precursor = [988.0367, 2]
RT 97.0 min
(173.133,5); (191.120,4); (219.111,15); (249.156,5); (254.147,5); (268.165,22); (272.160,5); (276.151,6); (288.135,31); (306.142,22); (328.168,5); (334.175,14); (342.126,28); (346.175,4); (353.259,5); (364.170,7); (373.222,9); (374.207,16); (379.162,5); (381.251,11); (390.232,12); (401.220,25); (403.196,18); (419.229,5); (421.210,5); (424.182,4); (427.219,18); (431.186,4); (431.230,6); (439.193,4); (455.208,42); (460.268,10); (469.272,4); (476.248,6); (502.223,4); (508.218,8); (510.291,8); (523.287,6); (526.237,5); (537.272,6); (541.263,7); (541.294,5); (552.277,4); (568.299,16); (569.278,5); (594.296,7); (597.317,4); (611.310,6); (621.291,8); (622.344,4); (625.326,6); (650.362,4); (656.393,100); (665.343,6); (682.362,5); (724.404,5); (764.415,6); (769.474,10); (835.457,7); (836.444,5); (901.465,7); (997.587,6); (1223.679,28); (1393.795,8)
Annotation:
mz,ion
276.151,y2 +EK
460.268,y4 +AI
656.393,y6 +PV
769.474,y7 +I
997.587,y9 +DI
1223.679,y11 +PE
1393.795,y13 +GI
835.457,y15^2+ +IY
219.111,b2 +FA
306.142,b3 +S
419.229,b4 +I
288.135,b3-H2O
401.220,b4-H2O
621.291,b6-H2O
191.120,a2
254.147,int. ASI-H2O
268.165,int. GIP
272.160,int. ASI
334.175,int. IYG
342.126,int. PED
455.208,int. IPED
510.291,int. PVAIE
665.343,int. PEDIIP
Rank 1: FASIYGIPEDIIPVAIEK
Match confidence: about even, 50%
Other possibilities: FASLYGIPEDIIPVAIEK (about even, 50%)
Measured neutral mass: 1974.059 Da

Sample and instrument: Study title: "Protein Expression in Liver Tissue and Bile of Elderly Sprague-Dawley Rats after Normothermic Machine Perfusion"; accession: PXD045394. The sample material stems from Rattus norvegicus. Conditions of this sample: strain: Sprague-Dawley; material: liver tissue. Protease for the digest: trypsin. Measurements were performed with impact II as the instrument.